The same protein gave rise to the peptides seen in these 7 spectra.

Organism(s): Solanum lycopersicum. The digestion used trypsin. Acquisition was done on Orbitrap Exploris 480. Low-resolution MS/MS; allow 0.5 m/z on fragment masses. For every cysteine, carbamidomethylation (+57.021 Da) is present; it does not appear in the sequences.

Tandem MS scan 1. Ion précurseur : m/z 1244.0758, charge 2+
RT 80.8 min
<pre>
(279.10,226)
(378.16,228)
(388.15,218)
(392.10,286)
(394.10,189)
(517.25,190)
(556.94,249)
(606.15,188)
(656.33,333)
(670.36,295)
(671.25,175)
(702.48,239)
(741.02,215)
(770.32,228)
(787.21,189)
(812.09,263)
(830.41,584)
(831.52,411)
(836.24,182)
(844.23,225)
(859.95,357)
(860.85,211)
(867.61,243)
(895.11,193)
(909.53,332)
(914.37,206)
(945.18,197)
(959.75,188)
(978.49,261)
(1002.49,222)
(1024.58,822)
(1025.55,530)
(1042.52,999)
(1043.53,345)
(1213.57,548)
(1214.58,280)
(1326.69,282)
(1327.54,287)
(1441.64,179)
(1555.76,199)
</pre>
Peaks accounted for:
| m/z | ion |
|---|---|
| 388.15 | y(3) |
| 517.25 | y(4) |
| 702.48 | y(6) |
| 830.41 | y(7) |
| 1042.52 | y(9) |
| 1213.57 | y(11) |
| 1326.69 | y(12) |
| 1441.64 | y(13) |
| 1555.76 | y(14) |
| 859.95 | y(15)(2+) |
| 909.53 | y(16)(2+) |
| 392.10 | b(3) |
| 670.36 | b(5) |
| 914.37 | b(7)-H2O |
| 1043.53 | y(9) M+1 |
| 1214.58 | y(11) M+1 |
| 1327.54 | y(12) M+1 |
Call: IYDYDVYNDLGNPDQGKENVR
Assignment confidence: 0.99
Next best: none close

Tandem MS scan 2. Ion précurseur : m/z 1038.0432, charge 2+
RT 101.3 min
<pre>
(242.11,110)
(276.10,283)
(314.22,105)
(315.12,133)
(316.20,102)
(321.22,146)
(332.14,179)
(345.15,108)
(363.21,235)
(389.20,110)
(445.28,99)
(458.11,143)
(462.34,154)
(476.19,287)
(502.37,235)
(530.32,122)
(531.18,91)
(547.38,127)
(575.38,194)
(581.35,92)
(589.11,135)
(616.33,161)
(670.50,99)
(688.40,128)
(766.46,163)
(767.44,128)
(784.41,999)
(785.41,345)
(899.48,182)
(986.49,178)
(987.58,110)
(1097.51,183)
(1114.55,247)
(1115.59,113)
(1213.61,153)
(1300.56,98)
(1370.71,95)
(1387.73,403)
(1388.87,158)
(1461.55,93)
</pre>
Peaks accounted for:
| m/z | ion |
|---|---|
| 332.14 | y(3) |
| 445.28 | y(4) |
| 502.37 | y(5) |
| 616.33 | y(6) |
| 784.41 | y(8) |
| 899.48 | y(9) |
| 986.49 | y(10) |
| 1114.55 | y(11) |
| 1213.61 | y(12) |
| 1300.56 | y(13) |
| 1387.73 | y(14) |
| 462.34 | b(4) |
| 575.38 | b(5) |
| 688.40 | b(6) |
| 314.22 | y(3)-H2O |
| 315.12 | y(3)-NH3 |
| 766.46 | y(8)-H2O |
| 1097.51 | y(11)-NH3 |
| 1370.71 | b(13)-H2O |
| 547.38 | a(5) |
| 670.50 | b(6)-H2O or y(7)-NH3 |
| 785.41 | y(8) M+1 |
| 987.58 | y(10) M+1 |
| 1115.59 | y(11) M+1 |
| 1388.87 | y(14) M+1 |
Call: VSFQLISSVQSDPANGLQGK
Assignment confidence: 0.99
Next best: none close

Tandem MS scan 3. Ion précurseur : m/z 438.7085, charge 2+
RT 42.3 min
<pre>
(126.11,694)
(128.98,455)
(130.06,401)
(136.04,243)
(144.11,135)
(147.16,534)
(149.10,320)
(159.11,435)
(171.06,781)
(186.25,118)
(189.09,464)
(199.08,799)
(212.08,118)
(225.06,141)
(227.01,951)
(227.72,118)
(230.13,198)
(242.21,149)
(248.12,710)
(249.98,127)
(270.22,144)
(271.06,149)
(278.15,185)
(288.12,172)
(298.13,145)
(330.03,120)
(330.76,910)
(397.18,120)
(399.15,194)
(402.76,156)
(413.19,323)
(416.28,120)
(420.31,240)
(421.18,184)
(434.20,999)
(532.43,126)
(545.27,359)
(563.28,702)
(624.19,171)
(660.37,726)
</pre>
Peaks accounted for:
| m/z | ion |
|---|---|
| 147.16 | y(1) |
| 248.12 | y(2) |
| 434.20 | y(3) |
| 563.28 | y(4) |
| 660.37 | y(5) |
| 330.76 | y(5)(2+) |
| 230.13 | y(2)-H2O |
| 416.28 | y(3)-H2O |
| 199.08 | b(2)-H2O |
| 189.09 | a(2) |
| 159.11 | imm(W) |
Call: ESPEWTK
Assignment confidence: 0.99
Next best: none close

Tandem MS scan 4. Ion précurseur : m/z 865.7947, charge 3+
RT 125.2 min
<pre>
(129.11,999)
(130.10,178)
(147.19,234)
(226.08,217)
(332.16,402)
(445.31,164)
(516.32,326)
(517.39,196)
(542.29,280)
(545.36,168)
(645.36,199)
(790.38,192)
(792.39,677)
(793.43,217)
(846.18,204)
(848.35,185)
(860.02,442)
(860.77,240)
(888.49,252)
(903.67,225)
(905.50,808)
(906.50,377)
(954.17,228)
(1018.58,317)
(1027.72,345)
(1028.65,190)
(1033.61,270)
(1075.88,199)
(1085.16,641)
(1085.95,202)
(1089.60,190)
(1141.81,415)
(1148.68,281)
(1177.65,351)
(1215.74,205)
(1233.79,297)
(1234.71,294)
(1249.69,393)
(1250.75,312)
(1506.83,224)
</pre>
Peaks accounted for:
| m/z | ion |
|---|---|
| 147.19 | y(1) |
| 332.16 | y(3) |
| 445.31 | y(4) |
| 516.32 | y(5) |
| 645.36 | y(6) |
| 792.39 | y(7) |
| 905.50 | y(8) |
| 1033.61 | y(9) |
| 1148.68 | y(10) |
| 1249.69 | y(11) |
| 1506.83 | y(14) |
| 903.67 | y(17)(2+) |
| 954.17 | y(18)(2+) |
| 1027.72 | y(19)(2+) |
| 1085.16 | y(20)(2+) |
| 1141.81 | y(21)(2+) |
| 542.29 | b(5) |
| 790.38 | b(7) |
| 1018.58 | b(9) |
| 1089.60 | b(10) |
| 545.36 | b(10)(2+) |
| 129.11 | y(1)-H2O |
| 226.08 | b(2)-NH3 |
| 846.18 | y(16)(2+) or b(16)(2+) |
| 888.49 | y(8)-NH3 or b(8)-NH3 |
| 1075.88 | b(20)(2+) or y(20)-H2O(2+) |
| 860.02 | p-H2O(3+) |
| 793.43 | y(7) M+1 |
| 906.50 | y(8) M+1 |
| 1250.75 | y(11) M+1 |
Call: KNALDFTDLAGSLTDKIFEALGQK
Assignment confidence: 0.99
Next best: none close

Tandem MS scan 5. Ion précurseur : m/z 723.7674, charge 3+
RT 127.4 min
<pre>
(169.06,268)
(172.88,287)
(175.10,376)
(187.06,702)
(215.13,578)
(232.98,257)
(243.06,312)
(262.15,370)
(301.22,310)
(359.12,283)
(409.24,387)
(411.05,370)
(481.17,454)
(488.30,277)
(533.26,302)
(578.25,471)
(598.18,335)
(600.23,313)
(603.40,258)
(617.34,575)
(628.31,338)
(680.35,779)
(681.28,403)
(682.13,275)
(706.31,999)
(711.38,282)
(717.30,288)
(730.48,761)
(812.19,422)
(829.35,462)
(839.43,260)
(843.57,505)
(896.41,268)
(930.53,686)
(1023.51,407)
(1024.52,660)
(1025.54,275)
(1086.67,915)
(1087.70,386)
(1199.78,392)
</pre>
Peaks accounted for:
| m/z | ion |
|---|---|
| 175.10 | y(1) |
| 262.15 | y(2) |
| 488.30 | y(4) |
| 617.34 | y(5) |
| 730.48 | y(6) |
| 843.57 | y(7) |
| 930.53 | y(8) |
| 1086.67 | y(10) |
| 1199.78 | y(11) |
| 600.23 | y(11)(2+) |
| 215.13 | b(2) |
| 628.31 | b(6) |
| 839.43 | b(8)-H2O |
| 711.38 | b(14)-H2O(2+) |
| 187.06 | a(2) |
| 1087.70 | y(10) M+1 |
Call: TITAQLQTLLGVSLIEILSR
Assignment confidence: 0.99
Next best: none close

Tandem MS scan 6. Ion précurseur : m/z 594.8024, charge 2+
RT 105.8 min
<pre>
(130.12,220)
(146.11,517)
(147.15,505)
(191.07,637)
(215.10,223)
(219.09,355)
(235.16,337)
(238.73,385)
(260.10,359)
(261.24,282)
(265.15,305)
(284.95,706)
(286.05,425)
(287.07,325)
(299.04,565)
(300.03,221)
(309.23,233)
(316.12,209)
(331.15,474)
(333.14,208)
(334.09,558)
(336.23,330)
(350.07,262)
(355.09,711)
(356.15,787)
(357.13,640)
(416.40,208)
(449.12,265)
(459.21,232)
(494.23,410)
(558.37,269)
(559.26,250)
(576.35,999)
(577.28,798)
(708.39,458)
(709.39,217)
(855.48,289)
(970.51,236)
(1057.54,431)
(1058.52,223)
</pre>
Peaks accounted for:
| m/z | ion |
|---|---|
| 260.10 | y(2) |
| 331.15 | y(3) |
| 494.23 | y(4) |
| 708.39 | y(6) |
| 855.48 | y(7) |
| 970.51 | y(8) |
| 1057.54 | y(9) |
| 219.09 | b(2) |
| 334.09 | b(3) |
| 130.12 | y(1)-NH3 |
| 316.12 | b(3)-H2O |
| 191.07 | a(2) |
| 709.39 | y(6) M+1 |
| 1058.52 | y(9) M+1 |
Call: MSDFLTYALK
Assignment confidence: 0.99
Next best: none close

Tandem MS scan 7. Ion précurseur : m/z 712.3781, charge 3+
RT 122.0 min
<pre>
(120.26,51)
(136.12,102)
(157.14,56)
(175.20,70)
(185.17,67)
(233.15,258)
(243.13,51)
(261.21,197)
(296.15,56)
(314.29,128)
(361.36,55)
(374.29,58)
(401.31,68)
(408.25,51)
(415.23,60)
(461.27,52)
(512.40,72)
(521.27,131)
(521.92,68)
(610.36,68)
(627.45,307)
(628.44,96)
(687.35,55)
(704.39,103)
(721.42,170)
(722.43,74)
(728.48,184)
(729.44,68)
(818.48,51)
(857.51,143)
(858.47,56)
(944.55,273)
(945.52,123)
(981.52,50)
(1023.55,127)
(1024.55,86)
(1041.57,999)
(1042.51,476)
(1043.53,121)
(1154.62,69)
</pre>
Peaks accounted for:
| m/z | ion |
|---|---|
| 175.20 | y(1) |
| 401.31 | y(3) |
| 627.45 | y(5) |
| 314.29 | y(5)(2+) |
| 728.48 | y(6) |
| 857.51 | y(7) |
| 944.55 | y(8) |
| 1041.57 | y(9) |
| 521.27 | y(9)(2+) |
| 1154.62 | y(10) |
| 261.21 | b(2) |
| 408.25 | b(3) |
| 721.42 | b(6) |
| 818.48 | b(7) |
| 981.52 | b(8) |
| 157.14 | y(1)-H2O |
| 610.36 | y(5)-NH3 |
| 1023.55 | y(9)-H2O |
| 243.13 | b(2)-H2O |
| 461.27 | b(4)-H2O |
| 233.15 | a(2) |
| 704.39 | b(12)(2+) or b(6)-NH3 |
| 120.26 | imm(F) |
| 136.12 | imm(Y) |
| 628.44 | y(5) M+1 |
| 722.43 | b(6) M+1 |
| 729.44 | y(6) M+1 |
| 858.47 | y(7) M+1 |
| 945.52 | y(8) M+1 |
| 1024.55 | y(9)-H2O M+1 |
| 1042.51 | y(9) M+1 |
Call: IFFANQPYLPSETPELLR
Assignment confidence: 0.99
Next best: none close

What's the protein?
Linoleate 9S-lipoxygenase A (LOX1.1, P38415).

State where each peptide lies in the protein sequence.
KNALDFTDLAGSLTDKIFEALGQK (28-51), VSFQLISSVQSDPANGLQGK (52-71), IFFANQPYLPSETPELLR (156-173), IYDYDVYNDLGNPDQGKENVR (197-217), MSDFLTYALK (270-279), TITAQLQTLLGVSLIEILSR (759-778), ESPEWTK (790-796).

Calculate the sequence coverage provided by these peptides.
14%, that is 120 of 860 residues.